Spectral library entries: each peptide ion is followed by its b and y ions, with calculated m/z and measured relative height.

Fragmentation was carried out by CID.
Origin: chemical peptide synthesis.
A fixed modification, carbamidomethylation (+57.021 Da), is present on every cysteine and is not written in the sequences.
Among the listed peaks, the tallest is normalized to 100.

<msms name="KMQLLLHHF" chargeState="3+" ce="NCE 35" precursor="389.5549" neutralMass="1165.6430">
<data>
<p mz="907.515" intensity="0.3" ann="y(7)"/>
<p mz="864.512" intensity="3.0" ann="b(7)"/>
<p mz="779.456" intensity="5.1" ann="y(6)"/>
<p mz="727.453" intensity="1.6" ann="b(6)"/>
<p mz="666.372" intensity="11.6" ann="y(5)"/>
<p mz="614.369" intensity="23.0" ann="b(5)"/>
<p mz="553.288" intensity="99.4" ann="y(4)"/>
<p mz="519.781" intensity="91.4" ann="y(8)²⁺"/>
<p mz="501.289" intensity="100.0" ann="b(8)²⁺"/>
<p mz="501.285" intensity="100.0" ann="b(4)"/>
<p mz="454.261" intensity="7.4" ann="y(7)²⁺"/>
<p mz="440.204" intensity="54.8" ann="y(3)"/>
<p mz="432.760" intensity="3.1" ann="b(7)²⁺"/>
<p mz="388.201" intensity="0.7" ann="b(3)"/>
<p mz="364.230" intensity="1.3" ann="b(6)²⁺"/>
<p mz="333.690" intensity="10.8" ann="y(5)²⁺"/>
<p mz="307.688" intensity="5.0" ann="b(5)²⁺"/>
<p mz="303.145" intensity="27.8" ann="y(2)"/>
<p mz="277.148" intensity="31.6" ann="y(4)²⁺"/>
<p mz="260.143" intensity="6.1" ann="b(2)"/>
<p mz="251.146" intensity="3.7" ann="b(4)²⁺"/>
<p mz="220.606" intensity="7.2" ann="y(3)²⁺"/>
<p mz="194.604" intensity="0.4" ann="b(3)²⁺"/>
<p mz="166.086" intensity="15.4" ann="y(1)"/>
<p mz="152.076" intensity="0.1" ann="y(2)²⁺"/>
</data>
</msms>

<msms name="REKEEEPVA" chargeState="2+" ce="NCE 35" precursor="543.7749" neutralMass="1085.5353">
<data>
<p mz="997.495" intensity="0.6" ann="b(8)"/>
<p mz="930.441" intensity="1.6" ann="y(8)"/>
<p mz="898.427" intensity="0.3" ann="b(7)"/>
<p mz="801.399" intensity="39.8" ann="y(7)"/>
<p mz="801.374" intensity="39.8" ann="b(6)"/>
<p mz="673.304" intensity="1.2" ann="y(6)"/>
<p mz="672.331" intensity="6.6" ann="b(5)"/>
<p mz="544.261" intensity="0.4" ann="y(5)"/>
<p mz="499.251" intensity="100.0" ann="b(8)²⁺"/>
<p mz="465.724" intensity="9.9" ann="y(8)²⁺"/>
<p mz="449.717" intensity="14.4" ann="b(7)²⁺"/>
<p mz="415.219" intensity="3.4" ann="y(4)"/>
<p mz="414.246" intensity="5.7" ann="b(3)"/>
<p mz="401.203" intensity="3.7" ann="y(7)²⁺"/>
<p mz="401.190" intensity="3.7" ann="b(6)²⁺"/>
<p mz="286.176" intensity="19.7" ann="y(3)"/>
<p mz="286.151" intensity="19.7" ann="b(2)"/>
<p mz="272.148" intensity="0.3" ann="b(4)²⁺"/>
<p mz="189.123" intensity="2.1" ann="y(2)"/>
</data>
</msms>

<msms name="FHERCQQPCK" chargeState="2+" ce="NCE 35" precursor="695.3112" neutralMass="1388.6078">
<data>
<p mz="1242.547" intensity="8.0" ann="y(9)"/>
<p mz="1105.488" intensity="15.8" ann="y(8)"/>
<p mz="986.426" intensity="100.0" ann="b(7)"/>
<p mz="976.445" intensity="8.1" ann="y(7)"/>
<p mz="858.368" intensity="6.7" ann="b(6)"/>
<p mz="730.309" intensity="2.7" ann="b(5)"/>
<p mz="660.313" intensity="12.1" ann="y(5)"/>
<p mz="621.777" intensity="6.6" ann="y(9)²⁺"/>
<p mz="553.247" intensity="2.3" ann="y(8)²⁺"/>
<p mz="493.717" intensity="6.8" ann="b(7)²⁺"/>
<p mz="488.726" intensity="6.8" ann="y(7)²⁺"/>
<p mz="429.687" intensity="2.2" ann="b(6)²⁺"/>
<p mz="414.177" intensity="10.7" ann="b(3)"/>
<p mz="404.196" intensity="54.7" ann="y(3)"/>
<p mz="307.143" intensity="5.7" ann="y(2)"/>
<p mz="285.135" intensity="11.4" ann="b(2)"/>
</data>
</msms>

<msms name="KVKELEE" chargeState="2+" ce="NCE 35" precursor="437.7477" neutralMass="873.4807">
<data>
<p mz="746.393" intensity="8.1" ann="y(6)"/>
<p mz="727.435" intensity="100.0" ann="b(6)"/>
<p mz="647.325" intensity="4.1" ann="y(5)"/>
<p mz="598.392" intensity="6.9" ann="b(5)"/>
<p mz="519.230" intensity="11.7" ann="y(4)"/>
<p mz="390.187" intensity="11.2" ann="y(3)"/>
<p mz="373.700" intensity="19.7" ann="y(6)²⁺"/>
<p mz="364.221" intensity="48.4" ann="b(6)²⁺"/>
<p mz="356.266" intensity="6.4" ann="b(3)"/>
<p mz="324.166" intensity="2.9" ann="y(5)²⁺"/>
<p mz="277.103" intensity="12.1" ann="y(2)"/>
<p mz="243.158" intensity="6.3" ann="b(4)²⁺"/>
<p mz="228.171" intensity="6.1" ann="b(2)"/>
<p mz="148.060" intensity="61.6" ann="y(1)"/>
</data>
</msms>